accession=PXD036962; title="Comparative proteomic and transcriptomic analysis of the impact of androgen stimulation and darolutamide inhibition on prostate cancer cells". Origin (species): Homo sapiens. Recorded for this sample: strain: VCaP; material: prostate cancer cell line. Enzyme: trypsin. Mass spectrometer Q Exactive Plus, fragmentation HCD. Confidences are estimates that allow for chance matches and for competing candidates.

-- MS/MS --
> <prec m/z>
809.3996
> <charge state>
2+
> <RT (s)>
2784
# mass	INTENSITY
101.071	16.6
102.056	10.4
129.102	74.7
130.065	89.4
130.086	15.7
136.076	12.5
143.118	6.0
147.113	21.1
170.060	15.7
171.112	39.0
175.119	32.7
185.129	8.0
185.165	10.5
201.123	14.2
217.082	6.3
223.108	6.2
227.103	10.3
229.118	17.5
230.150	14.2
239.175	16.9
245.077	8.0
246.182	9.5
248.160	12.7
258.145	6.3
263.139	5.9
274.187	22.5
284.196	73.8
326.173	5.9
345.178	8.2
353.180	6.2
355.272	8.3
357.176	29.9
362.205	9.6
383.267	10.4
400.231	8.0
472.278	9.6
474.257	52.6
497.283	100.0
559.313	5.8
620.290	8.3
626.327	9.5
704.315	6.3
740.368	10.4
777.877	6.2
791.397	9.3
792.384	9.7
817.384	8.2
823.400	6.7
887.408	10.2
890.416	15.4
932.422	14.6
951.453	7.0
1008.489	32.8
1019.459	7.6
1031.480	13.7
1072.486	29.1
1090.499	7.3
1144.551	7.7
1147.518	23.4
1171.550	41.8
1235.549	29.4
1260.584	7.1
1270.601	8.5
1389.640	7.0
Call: TKDEIVDIDDPETK [probable, 90%]
Modifications: none
Molecular formula: C68H112N16O29
Monoisotopic mass: 1616.7781 Da
Mass error: +4.0 ppm
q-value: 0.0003
Observed mass: 1616.785 Da
Residues the ladder does not order: T1-K2, E4-I5, P11-E12
What each peak is:
* 102.06 = immonium E
* 129.10 = y1-H2O
* 130.09 = y1-NH3
* 147.11 = y1
* 230.15 = b2
* 248.16 = y2
* 345.18 = b3
* 474.26 = y4
* 704.32 = y6
* 817.38 = y7
* 932.42 = y8
* 1031.48 = y9
* 1144.55 = b10
Further peaks fit a co-eluting peptide: VALVYGQM(+15.99)NEPPGAR [z=2] - b2 171.11, y1 175.12, b3 284.20, b4 383.27, y4 400.23, y5 497.28, y6 626.33, y7 740.37, y8 887.41, y10 1072.49, y11 1235.55